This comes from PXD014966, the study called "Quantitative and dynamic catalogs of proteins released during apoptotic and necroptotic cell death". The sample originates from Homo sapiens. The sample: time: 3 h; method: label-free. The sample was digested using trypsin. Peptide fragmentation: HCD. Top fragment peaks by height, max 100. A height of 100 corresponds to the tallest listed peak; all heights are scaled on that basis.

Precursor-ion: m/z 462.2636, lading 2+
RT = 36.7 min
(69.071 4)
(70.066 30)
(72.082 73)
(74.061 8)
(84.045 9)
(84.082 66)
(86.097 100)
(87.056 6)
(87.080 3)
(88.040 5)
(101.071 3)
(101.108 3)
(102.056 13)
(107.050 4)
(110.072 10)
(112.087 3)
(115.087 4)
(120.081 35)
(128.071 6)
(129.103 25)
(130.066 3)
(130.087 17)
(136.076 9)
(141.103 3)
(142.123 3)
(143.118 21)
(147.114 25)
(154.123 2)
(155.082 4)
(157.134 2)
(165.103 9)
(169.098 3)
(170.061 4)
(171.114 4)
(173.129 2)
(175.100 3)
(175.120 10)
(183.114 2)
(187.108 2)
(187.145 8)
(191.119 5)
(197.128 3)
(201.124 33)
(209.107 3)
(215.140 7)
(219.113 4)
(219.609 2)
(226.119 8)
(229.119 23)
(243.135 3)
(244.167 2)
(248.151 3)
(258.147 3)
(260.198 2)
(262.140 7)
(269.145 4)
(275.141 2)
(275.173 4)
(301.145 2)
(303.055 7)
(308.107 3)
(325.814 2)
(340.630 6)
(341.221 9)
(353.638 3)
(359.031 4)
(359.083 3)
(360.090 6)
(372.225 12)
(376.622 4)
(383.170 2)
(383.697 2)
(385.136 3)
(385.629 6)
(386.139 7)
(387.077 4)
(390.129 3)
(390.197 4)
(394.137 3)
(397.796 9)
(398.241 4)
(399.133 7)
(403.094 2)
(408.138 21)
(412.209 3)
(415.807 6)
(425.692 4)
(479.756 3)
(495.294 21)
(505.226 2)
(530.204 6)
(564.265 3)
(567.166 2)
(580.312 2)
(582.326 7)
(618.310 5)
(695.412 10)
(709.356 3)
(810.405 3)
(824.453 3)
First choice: VELSPGPPK
Match confidence: 99%
Mods: none | Elemental formula: C42H70N10O13 | Mass error: +0.3 ppm | Backbone bonds with an ion: 8 of 8 | From protein: Pseudouridylate synthase RPUSD2 (RPUSD2, Q8IZ73) | Position in protein: 65-73 | Taxon: Homo sapiens | Order not shown by the fragments: none
Annotated peaks: y_1 147.114, y_2 244.167, y_3 341.221, y_4 398.241, y_5 495.294, y_5(2+) 248.151, y_6 582.326, y_7 695.412, y_8 824.453, b_2 229.119, y_1-H2O 129.103, y_1-NH3 130.087, a_2 201.124, internal PG 155.082, internal EL-CO 215.140, internal EL 243.135, imm P 70.066, imm V 72.082, imm E-H2O 84.045, imm K-NH3 84.082, imm L/I 86.097, imm K 101.108, imm E 102.056